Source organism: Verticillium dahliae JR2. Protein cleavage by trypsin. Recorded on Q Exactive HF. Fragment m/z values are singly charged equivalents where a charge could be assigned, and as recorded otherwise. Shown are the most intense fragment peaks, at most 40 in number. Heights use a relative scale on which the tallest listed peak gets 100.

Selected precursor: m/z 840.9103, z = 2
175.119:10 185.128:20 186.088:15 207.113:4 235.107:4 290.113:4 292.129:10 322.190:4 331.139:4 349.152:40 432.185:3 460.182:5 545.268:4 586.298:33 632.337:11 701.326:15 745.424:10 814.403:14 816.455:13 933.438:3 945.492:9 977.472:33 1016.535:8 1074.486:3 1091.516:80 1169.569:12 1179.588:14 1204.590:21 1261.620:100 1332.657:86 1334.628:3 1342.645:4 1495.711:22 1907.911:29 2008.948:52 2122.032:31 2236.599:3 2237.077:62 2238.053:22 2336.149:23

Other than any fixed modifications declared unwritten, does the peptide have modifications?
No, there is none to report.

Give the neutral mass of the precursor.
1679.806 Da = 2 × (m/z − 1.00728).

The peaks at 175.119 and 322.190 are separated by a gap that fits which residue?
Gap of 147.071 observed, consistent with residue mass 147.068 for phenylalanine (F).

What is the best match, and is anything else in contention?
  NAYAGINYIDTYFR	probable, 90%

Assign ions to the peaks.
- 175.12: y(1)+
- 186.09: b(2)+
- 207.11: int. AY-CO
- 235.11: int. AY
- 292.13: int. YAG
- 322.19: y(2)+
- 331.14: b(3)-H2O+
- 349.15: b(3)+
- 460.18: b(5)-NH3+
- 586.30: y(4)+
- 701.33: y(5)+
- 814.40: y(6)+
- 977.47: y(7)+
- 1074.49: y(8)-NH3+
- 1091.52: y(8)+
- 1204.59: y(9)+
- 1261.62: y(10)+
- 1332.66: y(11)+
- 1495.71: y(12)+

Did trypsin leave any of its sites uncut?
The peptide contains none.

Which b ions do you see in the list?
b2 and b3.

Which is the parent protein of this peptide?
Probable quinone oxidoreductase (BJF96_g8850, A0A2J8EYR9), residues 43 to 56.